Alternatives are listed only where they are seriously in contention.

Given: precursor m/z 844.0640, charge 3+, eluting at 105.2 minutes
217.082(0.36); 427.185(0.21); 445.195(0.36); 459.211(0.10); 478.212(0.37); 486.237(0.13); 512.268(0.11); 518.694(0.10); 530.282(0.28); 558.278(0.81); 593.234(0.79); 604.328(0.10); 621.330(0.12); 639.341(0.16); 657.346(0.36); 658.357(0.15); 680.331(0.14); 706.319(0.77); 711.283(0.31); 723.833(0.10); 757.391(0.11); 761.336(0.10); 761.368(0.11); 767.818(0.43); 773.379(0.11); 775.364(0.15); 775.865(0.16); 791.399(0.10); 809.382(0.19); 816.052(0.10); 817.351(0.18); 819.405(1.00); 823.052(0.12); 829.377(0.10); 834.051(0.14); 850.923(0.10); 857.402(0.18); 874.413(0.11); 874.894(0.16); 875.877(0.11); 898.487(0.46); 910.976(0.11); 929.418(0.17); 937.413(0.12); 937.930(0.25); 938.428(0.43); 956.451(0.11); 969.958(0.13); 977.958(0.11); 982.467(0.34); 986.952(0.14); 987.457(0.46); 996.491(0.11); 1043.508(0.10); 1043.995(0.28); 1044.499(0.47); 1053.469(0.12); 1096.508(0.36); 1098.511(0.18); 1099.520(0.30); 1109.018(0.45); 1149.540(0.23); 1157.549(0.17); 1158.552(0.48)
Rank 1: SEVELVQLVIDGVNYLIDC(pam)ER and an iron(III) ion in place of three protons (+52.911 Da), position not fixed by the fragments, probability 0.90
Protein's organism: Homo sapiens
Peak identities: 478.212 is y3; 593.234 is y4; 706.319 is y5; 819.405 is y6; 982.467 is y7; 1096.508 is y8; 937.413 is y15²⁺; 986.952 is y16²⁺; 1043.508 is y17²⁺; 1157.549 is y19²⁺; 217.082 is b2; 445.195 is b4; 558.278 is b5; 657.346 is b6; 898.487 is b8; 977.958 is y16-H2O²⁺; 1099.520 is y18-NH3²⁺; 427.185 is b4-H2O; 639.341 is b6-H2O; 530.282 is a5

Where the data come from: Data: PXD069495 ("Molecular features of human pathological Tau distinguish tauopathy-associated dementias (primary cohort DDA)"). The sample under study is from Homo sapiens. The sample: material: cerebral cortex; clinical group: chronic traumatic encephalopathy; extract: sarkosyl-insoluble fraction. Peptides were generated by digestion with trypsin. Tandem mass spectra were obtained on timsTOF Pro.